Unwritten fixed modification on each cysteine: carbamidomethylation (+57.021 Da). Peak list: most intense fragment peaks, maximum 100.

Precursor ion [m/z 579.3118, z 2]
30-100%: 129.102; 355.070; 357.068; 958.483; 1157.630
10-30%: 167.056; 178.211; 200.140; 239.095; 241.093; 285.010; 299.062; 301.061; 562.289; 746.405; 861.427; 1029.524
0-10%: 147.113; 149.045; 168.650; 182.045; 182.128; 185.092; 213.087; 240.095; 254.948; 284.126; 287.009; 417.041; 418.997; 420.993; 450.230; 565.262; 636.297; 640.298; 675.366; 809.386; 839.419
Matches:
#1 KAPDALGADATK (0.99)
Modified residues: none | Formula: C49H84N14O18 | Theoretical neutral mass: 1156.6088 Da | Precursor error: +0.2 ppm | Matched intensity: 41% | From protein: Apoptosis inhibitor 5 (LOC113508414, A0A7E5X3L8) | Protein positions: 375-386 | Protein's organism: Trichoplusia ni | Precursor neutral mass: 1156.609 Da
Annotated peaks:
129.10 y1-H2O
147.11 y1
182.13 b2-H2O
200.14 b2
284.13 internal APD
562.29 y6
675.37 y7
746.41 y8
839.42 b9
861.43 y9
958.48 y10
1029.52 y11

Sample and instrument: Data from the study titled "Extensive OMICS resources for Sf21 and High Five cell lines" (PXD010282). Species listed for the study: Spodoptera frugiperda and Trichoplusia ni. Experimental condition: strain: High Five; material: cells; extract: tryptic peptides, high pH reversed-phase prefractionated; method: MaxQuant Andromeda peak list, HCD FTMS. Peptides were generated by digestion with trypsin. The peak lists were processed by MaxQuant, which moves fragments of known charge to their 1+ m/z.